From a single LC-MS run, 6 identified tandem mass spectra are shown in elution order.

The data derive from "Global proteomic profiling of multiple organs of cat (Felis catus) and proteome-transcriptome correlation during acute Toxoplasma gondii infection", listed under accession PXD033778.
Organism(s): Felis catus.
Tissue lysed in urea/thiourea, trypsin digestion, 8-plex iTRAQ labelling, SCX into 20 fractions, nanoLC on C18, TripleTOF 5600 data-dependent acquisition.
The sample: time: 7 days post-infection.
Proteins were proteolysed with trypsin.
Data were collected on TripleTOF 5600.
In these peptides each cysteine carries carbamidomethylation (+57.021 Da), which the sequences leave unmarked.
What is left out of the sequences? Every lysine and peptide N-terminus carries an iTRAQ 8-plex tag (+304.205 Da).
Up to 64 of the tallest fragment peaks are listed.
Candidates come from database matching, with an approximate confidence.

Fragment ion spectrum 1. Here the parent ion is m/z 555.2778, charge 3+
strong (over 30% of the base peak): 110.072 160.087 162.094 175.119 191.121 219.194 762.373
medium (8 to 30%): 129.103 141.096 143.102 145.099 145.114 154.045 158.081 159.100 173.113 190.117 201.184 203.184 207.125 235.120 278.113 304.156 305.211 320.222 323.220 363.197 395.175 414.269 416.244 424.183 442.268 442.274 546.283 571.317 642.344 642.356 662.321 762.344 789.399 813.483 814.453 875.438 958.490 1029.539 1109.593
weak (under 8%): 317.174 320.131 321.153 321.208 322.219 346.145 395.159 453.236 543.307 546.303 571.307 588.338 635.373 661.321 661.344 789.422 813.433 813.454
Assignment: HEAM[+15.9949]ITDLEER (confidence 99%)
Mods: oxidation on M4 | Bonds covered: 9 of 10
Marked peaks:
110.072 imm H
175.119 y1
762.373 y6
546.283 y4
442.274 b1
571.317 b2
304.156 y2
958.490 y8-CH4SO
789.399 b4
875.438 y7
642.356 b3
414.269 a1
661.321 y5

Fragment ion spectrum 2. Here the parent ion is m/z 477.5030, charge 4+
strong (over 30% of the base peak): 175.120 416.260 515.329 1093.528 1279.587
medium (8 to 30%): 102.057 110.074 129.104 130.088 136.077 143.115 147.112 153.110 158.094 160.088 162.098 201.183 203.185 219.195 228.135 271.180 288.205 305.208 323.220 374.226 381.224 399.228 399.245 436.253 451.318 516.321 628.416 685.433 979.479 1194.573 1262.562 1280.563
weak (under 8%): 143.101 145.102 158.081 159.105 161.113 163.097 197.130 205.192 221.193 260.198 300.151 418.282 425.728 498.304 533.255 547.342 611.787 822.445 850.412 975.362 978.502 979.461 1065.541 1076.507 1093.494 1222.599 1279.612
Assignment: MREEENEGIVQLR (confidence 99%)
Mods: only the fixed ones | Bonds covered: 10 of 12
Marked peaks:
515.329 y4
1093.528 b6
416.260 y3
1279.587 b8
175.120 y1
979.479 b5
288.205 y2
228.135 VQ internal
158.094 y1-NH3
271.180 y2-NH3
685.433 y6
628.416 y5
399.228 y3-NH3
1262.562 b8-NH3
436.253 b1
425.728 b4(2+)
498.304 y4-NH3
611.787 b7(2+)
1076.507 b6-NH3

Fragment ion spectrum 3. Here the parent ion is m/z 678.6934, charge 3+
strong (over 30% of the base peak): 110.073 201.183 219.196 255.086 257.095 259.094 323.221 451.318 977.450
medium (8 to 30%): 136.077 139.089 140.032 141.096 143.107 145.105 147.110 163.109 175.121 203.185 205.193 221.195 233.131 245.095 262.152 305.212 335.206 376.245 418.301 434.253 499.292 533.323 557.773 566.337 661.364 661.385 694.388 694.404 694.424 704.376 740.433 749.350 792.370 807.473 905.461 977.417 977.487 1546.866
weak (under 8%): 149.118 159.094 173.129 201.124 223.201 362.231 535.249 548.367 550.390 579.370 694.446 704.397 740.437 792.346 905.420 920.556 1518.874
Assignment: EAEDLDHLIDQK (confidence 90%)
Mods: only the fixed ones | Bonds covered: 8 of 11
Marked peaks:
451.318 y1
110.073 imm H
305.212 whole tag
977.487 b6
749.350 b4
434.253 b1
557.773 b7(2+)
807.473 y4
694.404 y3
579.370 y2
920.556 y5

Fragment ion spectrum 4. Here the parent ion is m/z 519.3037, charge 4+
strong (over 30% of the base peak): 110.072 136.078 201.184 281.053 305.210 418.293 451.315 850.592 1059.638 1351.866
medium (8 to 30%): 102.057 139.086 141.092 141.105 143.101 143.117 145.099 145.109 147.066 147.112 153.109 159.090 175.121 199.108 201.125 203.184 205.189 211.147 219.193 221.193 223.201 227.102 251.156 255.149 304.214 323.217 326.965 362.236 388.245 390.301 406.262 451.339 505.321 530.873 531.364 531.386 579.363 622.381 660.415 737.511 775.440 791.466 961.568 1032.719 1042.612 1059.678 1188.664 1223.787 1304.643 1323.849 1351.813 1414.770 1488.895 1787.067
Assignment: LLEPEEPGLGRPPLPR (confidence 90%)
Mods: only the fixed ones | Bonds covered: 7 of 15
Marked peaks:
418.293 b1
1059.638 y10
305.210 whole tag
531.386 b2
1414.770 y13
579.363 y5
175.121 y1
660.415 b3
390.301 a1
775.440 y7-NH3
1188.664 y11
1042.612 y10-NH3
255.149 y2-NH3

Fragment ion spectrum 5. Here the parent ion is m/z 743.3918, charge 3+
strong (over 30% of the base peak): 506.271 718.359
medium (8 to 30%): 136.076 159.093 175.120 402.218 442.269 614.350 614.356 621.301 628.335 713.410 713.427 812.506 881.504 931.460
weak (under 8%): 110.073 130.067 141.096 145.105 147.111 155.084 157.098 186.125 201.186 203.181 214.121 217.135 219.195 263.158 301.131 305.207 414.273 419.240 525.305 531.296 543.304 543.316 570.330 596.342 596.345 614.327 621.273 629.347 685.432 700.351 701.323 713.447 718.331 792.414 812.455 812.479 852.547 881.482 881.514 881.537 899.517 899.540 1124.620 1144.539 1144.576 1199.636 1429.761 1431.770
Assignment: HTAVVSWGGVNVPNSPFR (confidence 90%)
Mods: only the fixed ones | Bonds covered: 11 of 17
Marked peaks:
506.271 y4
159.093 imm W
442.269 b1
175.120 y1
614.356 b3
713.427 b4
402.218 y3-NH3
812.506 b5
596.345 b3-H2O
419.240 y3
700.351 y6-NH3
881.514 b6-H2O
543.316 b2
263.158 b2-H2O(2+)
1199.636 b9
301.131 WGG internal
414.273 a1
110.073 imm H
899.517 b6
1124.620 b8-H2O
685.432 a4
157.098 GV internal
525.305 b2-H2O
543.304 b7(2+)

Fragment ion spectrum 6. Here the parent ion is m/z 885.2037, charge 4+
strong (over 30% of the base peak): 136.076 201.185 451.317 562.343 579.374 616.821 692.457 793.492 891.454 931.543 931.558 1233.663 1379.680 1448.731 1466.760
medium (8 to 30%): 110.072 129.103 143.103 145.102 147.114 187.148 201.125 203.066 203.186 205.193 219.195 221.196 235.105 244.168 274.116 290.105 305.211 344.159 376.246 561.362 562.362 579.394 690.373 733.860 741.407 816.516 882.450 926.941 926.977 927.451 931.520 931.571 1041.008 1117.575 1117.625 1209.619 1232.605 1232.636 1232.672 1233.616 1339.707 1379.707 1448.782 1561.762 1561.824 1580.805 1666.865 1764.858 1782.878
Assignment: RLLEDGEDFSLSDALDTSNSFQTIQK (confidence 99%)
Mods: only the fixed ones | Bonds covered: 13 of 25
Marked peaks:
451.317 y1
1448.731 b10-H2O
616.821 b8(2+)
562.343 y2-NH3
1466.760 b10
579.374 y2
891.454 b13(2+)
931.558 b5
692.457 y3
882.450 b13-H2O(2+)
1232.636 b8
201.125 SL internal
561.362 y2-H2O
235.105 FS internal
926.977 b14(2+)
1041.008 b16(2+)
203.066 SD internal
1117.625 b7
305.211 whole tag
1561.824 b11-H2O
1764.858 b13-NH3
1339.707 y9-NH3
1379.707 b9
1666.865 b12
816.516 b4